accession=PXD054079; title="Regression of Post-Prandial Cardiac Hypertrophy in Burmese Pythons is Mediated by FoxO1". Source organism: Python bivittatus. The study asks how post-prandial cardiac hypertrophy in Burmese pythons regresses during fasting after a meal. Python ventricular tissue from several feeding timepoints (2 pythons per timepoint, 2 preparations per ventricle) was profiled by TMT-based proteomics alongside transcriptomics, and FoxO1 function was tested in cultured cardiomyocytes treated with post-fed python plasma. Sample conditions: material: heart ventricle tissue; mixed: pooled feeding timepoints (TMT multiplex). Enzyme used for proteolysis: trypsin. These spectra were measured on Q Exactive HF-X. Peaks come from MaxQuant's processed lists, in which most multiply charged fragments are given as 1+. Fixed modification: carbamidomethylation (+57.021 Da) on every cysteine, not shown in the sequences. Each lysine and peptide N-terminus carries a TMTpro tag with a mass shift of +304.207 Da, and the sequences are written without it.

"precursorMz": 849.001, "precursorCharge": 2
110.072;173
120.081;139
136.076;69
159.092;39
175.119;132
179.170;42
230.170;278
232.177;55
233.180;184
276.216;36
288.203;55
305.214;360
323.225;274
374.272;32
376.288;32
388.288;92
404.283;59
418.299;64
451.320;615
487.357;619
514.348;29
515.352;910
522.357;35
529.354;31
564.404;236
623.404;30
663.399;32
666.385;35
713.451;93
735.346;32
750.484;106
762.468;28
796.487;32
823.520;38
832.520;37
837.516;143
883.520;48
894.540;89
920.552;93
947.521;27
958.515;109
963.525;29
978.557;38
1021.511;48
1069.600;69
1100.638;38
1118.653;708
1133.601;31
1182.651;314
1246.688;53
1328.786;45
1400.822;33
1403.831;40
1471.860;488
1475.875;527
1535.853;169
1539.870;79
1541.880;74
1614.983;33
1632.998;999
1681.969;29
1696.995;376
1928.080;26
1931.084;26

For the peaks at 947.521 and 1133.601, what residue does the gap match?
It works out to 186.080, which fits tryptophan (W) (residue mass 186.079).

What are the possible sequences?
PIPTM[Oxidation]SWLK
Confidence in the match: good

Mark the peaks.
[(515.352, "b2"), (1118.653, "y7-CH4SO"), (487.357, "a2"), (451.320, "y1"), (1696.995, "precursor"), (305.214, "cleaved tag"), (1182.651, "y7"), (564.404, "y2"), (837.516, "y4"), (750.484, "y3"), (713.451, "b4"), (920.552, "y5-CH4SO"), (1069.600, "b7-CH4SO"), (1246.688, "b8"), (883.520, "b6-CH4SO"), (159.092, "Imm-W"), (374.272, "a1"), (796.487, "b5-CH4SO"), (1133.601, "b7"), (947.521, "b6")]

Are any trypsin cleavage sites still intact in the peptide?
No missed cleavages.